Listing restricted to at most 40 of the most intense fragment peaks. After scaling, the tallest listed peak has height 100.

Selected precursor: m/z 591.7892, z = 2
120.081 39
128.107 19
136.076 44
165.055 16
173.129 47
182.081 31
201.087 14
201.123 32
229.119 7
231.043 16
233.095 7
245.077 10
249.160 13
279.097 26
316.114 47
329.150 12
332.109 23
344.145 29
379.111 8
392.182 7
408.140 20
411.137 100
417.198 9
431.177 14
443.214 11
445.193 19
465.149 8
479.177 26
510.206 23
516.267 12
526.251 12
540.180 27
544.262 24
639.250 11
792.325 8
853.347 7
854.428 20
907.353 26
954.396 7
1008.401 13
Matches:
- LPLSQEGEFY, 60%
Precursor neutral mass: 1181.564 Da
Fragment assignments:
182.081 → y1+ +Y
329.150 → y2+ +F
854.428 → b8+
120.081 → immonium F
136.076 → immonium Y

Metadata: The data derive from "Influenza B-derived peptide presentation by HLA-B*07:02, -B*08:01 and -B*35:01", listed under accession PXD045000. The origin of the sample is Homo sapiens. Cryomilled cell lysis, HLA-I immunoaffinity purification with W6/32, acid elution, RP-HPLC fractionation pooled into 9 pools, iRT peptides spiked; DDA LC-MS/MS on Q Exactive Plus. Recorded for this sample: strain: C1R.B*35:01; material: B-lymphoblastoid cells; genotype: transfected with HLA-B*35:01; treatment: uninfected; extract: HLA class I peptides immunopurified with W6/32 antibody; fraction: pool 1. Was there a digestion step? No, the peptides were measured without protease treatment.